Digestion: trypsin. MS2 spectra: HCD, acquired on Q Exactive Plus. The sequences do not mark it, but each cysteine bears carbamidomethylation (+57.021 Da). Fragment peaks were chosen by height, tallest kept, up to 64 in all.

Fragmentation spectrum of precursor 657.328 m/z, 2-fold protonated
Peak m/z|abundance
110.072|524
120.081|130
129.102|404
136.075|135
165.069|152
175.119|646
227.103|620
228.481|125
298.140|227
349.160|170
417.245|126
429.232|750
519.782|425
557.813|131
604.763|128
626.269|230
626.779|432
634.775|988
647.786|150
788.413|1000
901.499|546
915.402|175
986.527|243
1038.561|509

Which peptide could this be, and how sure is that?
M[Oxidation]QHILEELER, near certain

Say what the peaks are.
immonium H at 110.072; y1 at 175.119; b3-CH4SO at 349.160; y3 at 417.245; y8 2+ at 519.782; y6 at 788.413; y7 at 901.499; y8 at 1038.561